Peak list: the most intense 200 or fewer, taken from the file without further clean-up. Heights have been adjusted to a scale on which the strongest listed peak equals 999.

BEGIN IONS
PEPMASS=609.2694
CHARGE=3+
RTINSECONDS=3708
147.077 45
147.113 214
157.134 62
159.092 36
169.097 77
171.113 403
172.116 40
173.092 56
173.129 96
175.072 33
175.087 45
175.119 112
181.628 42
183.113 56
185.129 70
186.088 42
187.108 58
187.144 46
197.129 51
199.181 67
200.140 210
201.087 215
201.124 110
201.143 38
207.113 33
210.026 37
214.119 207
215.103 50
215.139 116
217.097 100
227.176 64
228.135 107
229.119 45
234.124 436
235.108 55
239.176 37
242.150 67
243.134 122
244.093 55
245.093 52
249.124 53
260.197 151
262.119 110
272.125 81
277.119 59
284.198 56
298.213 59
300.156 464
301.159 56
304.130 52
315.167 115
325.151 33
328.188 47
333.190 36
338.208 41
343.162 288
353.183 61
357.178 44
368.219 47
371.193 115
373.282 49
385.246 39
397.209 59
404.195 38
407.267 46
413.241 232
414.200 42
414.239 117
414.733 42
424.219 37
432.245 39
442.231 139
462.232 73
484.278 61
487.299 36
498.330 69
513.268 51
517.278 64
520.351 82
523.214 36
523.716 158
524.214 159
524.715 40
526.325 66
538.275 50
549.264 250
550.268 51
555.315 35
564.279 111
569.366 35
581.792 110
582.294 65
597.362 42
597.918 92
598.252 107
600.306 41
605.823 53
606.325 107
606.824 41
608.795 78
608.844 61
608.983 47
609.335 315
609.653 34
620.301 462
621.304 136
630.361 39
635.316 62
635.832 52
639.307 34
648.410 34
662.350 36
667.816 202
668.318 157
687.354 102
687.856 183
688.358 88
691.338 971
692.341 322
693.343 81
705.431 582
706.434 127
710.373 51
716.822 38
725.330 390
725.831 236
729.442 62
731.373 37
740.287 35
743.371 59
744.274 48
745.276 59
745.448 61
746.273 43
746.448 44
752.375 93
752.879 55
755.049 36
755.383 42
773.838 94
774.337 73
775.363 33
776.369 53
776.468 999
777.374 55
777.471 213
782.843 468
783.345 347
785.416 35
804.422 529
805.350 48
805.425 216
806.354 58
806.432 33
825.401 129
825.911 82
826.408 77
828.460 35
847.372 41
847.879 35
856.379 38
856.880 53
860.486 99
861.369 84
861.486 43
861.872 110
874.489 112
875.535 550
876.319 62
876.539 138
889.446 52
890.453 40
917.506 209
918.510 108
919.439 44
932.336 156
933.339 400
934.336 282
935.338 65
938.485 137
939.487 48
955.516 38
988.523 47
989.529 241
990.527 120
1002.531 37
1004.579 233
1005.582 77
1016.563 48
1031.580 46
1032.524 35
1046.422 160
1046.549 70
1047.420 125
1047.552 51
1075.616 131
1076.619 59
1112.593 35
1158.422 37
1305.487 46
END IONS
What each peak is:
147.113	y1 +K
260.197	y2 +L
407.267	y3 +F
710.373	y6 +SSE
825.401	y7 +D
938.485	y8 +L
538.275	y9²⁺ +H
581.792	y10²⁺ +S
639.307	y11²⁺ +D
667.816	y12²⁺ +G
725.330	y13²⁺ +N[Deamidated]
782.843	y14²⁺ +D
856.379	y15²⁺ +F
262.119	b2 +NF
404.195	y7-H2O²⁺
716.822	y13-NH3²⁺
773.838	y14-H2O²⁺
847.372	y15-H2O²⁺
245.093	b2-NH3
234.124	a2
582.294	y10²⁺ iso1
668.318	y12²⁺ iso1
725.831	y13²⁺ iso1
774.337	y14-H2O²⁺ iso1
783.345	y14²⁺ iso1
826.408	y7 iso1
847.879	y15-H2O²⁺ iso1
856.880	y15²⁺ iso1
939.487	y8 iso1
Match: NFDN[Deamidated]GDSHLDSSEFLK
Probability: 99%
Close rivals: none in contention
Molecular formula: C78H112N20O31; Measured neutral mass: 1824.786 Da

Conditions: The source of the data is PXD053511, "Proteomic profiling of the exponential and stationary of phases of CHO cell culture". Origin (species): Cricetulus griseus. The sample: strain: CHO-K1GS (non-antibody producing); material: cell pellet; medium: CD FortiCHO with 4 mM L-glutamine; treatment: cycloheximide before harvest; dose: 100 µg/ml for 5 min; time: 96 h (exponential phase). Peptides were produced with trypsin as the protease. Acquisition: HCD on Orbitrap Eclipse.